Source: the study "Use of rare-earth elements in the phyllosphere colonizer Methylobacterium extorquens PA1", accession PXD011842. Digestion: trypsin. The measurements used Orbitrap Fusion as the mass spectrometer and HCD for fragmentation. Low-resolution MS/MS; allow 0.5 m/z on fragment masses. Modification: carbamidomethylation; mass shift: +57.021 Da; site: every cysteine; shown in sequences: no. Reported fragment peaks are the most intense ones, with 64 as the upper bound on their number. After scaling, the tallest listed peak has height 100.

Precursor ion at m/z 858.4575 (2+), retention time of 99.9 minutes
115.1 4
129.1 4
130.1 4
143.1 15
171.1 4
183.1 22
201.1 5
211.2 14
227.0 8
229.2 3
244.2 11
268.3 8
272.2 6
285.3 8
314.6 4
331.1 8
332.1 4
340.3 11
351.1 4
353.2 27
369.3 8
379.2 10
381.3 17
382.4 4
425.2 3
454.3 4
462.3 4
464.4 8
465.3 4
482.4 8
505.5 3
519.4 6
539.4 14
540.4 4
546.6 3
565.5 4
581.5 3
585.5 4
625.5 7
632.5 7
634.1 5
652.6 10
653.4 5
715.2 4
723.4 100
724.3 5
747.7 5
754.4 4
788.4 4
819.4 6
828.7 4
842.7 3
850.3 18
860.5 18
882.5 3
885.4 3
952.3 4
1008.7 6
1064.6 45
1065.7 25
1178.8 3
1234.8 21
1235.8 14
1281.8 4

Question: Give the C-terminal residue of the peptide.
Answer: Lysine, symbol K.

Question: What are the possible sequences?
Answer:
- AAEPLGIGFLDLGMSPK - 0.99

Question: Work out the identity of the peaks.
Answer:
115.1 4 a_2
129.1 4 ?
130.1 4 y_1-NH3
143.1 15 b_2
171.1 4 ?
183.1 22 ?
201.1 5 ?
211.2 14 ?
227.0 8 ?
229.2 3 ?
244.2 11 y_2 or a_3
268.3 8 ?
272.2 6 b_3
285.3 8 ?
314.6 4 ?
331.1 8 y_3
332.1 4 ?
340.3 11 ?
351.1 4 ?
353.2 27 ?
369.3 8 b_4
379.2 10 ?
381.3 17 ?
382.4 4 ?
425.2 3 ?
454.3 4 a_5
462.3 4 y_4
464.4 8 b_5-H2O
465.3 4 ?
482.4 8 b_5
505.5 3 ?
519.4 6 y_5
539.4 14 b_6
540.4 4 b_6 iso1
546.6 3 ?
565.5 4 ?
581.5 3 ?
585.5 4 ?
625.5 7 ?
632.5 7 y_6
634.1 5 ?
652.6 10 b_7
653.4 5 b_7 iso1
715.2 4 ?
723.4 100 y_14²⁺
724.3 5 ?
747.7 5 ?
754.4 4 ?
788.4 4 ?
819.4 6 ?
828.7 4 ?
842.7 3 y_8-H2O
850.3 18 ?
860.5 18 y_8
882.5 3 ?
885.4 3 ?
952.3 4 ?
1008.7 6 ?
1064.6 45 y_10
1065.7 25 y_10 iso1
1178.8 3 ?
1234.8 21 y_12
1235.8 14 y_12 iso1
1281.8 4 ?

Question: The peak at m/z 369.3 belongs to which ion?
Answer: The peak at m/z 369.3 belongs to b_4, i.e. the first 4 residues (AAEP), charge 1+.